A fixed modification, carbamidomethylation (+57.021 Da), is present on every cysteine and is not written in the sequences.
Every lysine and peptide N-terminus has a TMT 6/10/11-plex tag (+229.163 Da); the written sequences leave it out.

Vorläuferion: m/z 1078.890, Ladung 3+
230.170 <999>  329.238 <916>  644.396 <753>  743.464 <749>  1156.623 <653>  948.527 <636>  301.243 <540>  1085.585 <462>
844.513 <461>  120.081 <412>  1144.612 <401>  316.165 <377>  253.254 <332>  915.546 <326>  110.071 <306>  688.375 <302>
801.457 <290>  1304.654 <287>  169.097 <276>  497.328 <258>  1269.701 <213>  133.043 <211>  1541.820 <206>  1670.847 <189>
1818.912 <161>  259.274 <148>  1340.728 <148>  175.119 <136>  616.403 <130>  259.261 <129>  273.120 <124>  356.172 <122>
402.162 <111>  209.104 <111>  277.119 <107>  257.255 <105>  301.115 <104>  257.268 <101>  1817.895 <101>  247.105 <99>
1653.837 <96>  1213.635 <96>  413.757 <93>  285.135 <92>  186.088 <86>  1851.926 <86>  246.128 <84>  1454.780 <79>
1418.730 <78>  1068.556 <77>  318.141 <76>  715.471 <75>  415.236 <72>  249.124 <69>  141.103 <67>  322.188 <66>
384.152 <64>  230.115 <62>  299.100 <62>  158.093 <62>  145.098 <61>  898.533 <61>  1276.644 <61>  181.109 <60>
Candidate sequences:
- VPAFVTAGGDCIFESNAIAHFLGNTQLR | 0.99
PTMs: only the fixed ones; Molecular formula: C142[13C]4H225N38[15N]O42S; Share of listed intensity explained: 86%; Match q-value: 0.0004; Protein: Elongation factor 1-gamma (MGAL_10B038562, A0A8B6FH66); Location: 54-81; Protein's organism: Mytilus galloprovincialis; Measured neutral mass: 3233.648 Da
Assigned peaks: 175.12 [y1], 688.38 [y6], 801.46 [y7], 948.53 [y8], 1085.59 [y9], 1156.62 [y10], 1269.70 [y11], 1340.73 [y12], 1454.78 [y13], 1541.82 [y14], 1670.85 [y15], 329.24 [b1], 497.33 [b3], 644.40 [b4], 743.46 [b5], 844.51 [b6], 915.55 [b7], 1144.61 [b10], 1304.65 [b11], 158.09 [y1-NH3], 1068.56 [y9-NH3], 1653.84 [y15-NH3], 301.24 [a1], 616.40 [a4], 715.47 [a5], 141.10 [internal PA-CO], 169.10 [internal PA], 181.11 [internal AH-CO], 186.09 [internal NA], 209.10 [internal AH], 230.12 [internal TQ], 249.12 [internal FE-CO], 273.12 [internal SNA], 277.12 [internal FE], 285.14 [internal HF], 301.12 [internal AGGD], 316.17 [internal PAF], 322.19 [internal IAH], 356.17 [internal AHF], 402.16 [internal ESNA], 415.24 [internal PAFV], 110.07 [imm H], 120.08 [imm F], 133.04 [imm C(cam)], 230.17 [tag ion]

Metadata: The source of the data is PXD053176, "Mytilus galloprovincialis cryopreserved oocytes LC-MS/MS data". Sample from Mytilus galloprovincialis. Protein digestion was performed with trypsin. What were the spectra measured on? LTQ Orbitrap Elite.